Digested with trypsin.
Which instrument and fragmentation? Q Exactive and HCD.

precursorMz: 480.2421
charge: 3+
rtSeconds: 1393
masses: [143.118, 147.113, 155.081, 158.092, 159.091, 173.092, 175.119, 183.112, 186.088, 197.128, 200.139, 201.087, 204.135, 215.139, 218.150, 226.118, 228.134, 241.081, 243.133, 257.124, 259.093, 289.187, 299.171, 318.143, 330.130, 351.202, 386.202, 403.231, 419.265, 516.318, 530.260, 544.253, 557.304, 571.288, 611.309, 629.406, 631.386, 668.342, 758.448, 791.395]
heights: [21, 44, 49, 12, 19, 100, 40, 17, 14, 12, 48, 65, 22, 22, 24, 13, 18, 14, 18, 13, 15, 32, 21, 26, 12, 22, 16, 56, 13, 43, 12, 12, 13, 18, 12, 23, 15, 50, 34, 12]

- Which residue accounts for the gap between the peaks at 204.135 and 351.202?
  A residue mass of 147.068, that of phenylalanine (F), matches the observed gap of 147.067.

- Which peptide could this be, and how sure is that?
  NLDKYHPGYFGK 0.99

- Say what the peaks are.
  147.11: y1; 204.14: y2; 351.20: y3; 571.29: y5; 668.34: y6; 228.13: b2; 200.14: a2; 318.14: internal PGY; 544.25: internal DKYH

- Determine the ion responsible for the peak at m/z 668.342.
  What appears at m/z 668.342 is y6, namely the last 6 residues (PGYFGK), charge 1+.

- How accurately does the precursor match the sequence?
  By calculation the m/z is 480.2420, which means an error of +0.3 ppm.